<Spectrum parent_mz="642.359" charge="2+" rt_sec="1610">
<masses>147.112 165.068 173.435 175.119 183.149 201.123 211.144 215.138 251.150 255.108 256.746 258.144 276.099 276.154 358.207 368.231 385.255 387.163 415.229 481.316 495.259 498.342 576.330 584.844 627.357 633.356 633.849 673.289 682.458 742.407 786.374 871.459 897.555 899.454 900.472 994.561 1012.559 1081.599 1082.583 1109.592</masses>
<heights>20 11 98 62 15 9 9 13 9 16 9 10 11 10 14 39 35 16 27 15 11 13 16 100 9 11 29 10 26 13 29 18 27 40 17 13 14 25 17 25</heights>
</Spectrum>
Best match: DRN(+0.98)SQAILPLR (prob. 99%)
Share of listed intensity explained: 65% | Protein match: DNA gyrase subunit B (gyrB, Q18C89) | Organism: Clostridioides difficile | Measured neutral mass: 1282.703 Da | Stretches of unproven order: R2-N3, S4-Q5, P9-L10
Peak labels: y10 2+ 584.844 | y1 175.119 | b8 899.454 | y3-NH3 368.231 | y3 385.255 | b7 786.374 | parent-NH3 2+ 633.849 | y8 897.555 | y6 682.458 | b10 1109.592 | a10 1081.599 | a8 871.459 | b3 387.163 | y10-NH3 2+ 576.330 | b2-NH3 255.108 | y4-NH3 481.316 | internal-LP-CO 183.149 | y4 498.342 | y9-H2O 994.561 | parent-H2O 2+ 633.356 | b6 673.289 | internal-LP 211.144

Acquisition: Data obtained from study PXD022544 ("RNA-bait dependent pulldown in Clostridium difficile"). Organism(s): Clostridioides difficile 630. Conditions of this sample: strain: 630; material: cell lysate; extract: RNA-bait pull-down eluate (streptavidin beads). Protease: trypsin. Fragmentation was carried out by HCD, with Orbitrap Fusion as the instrument.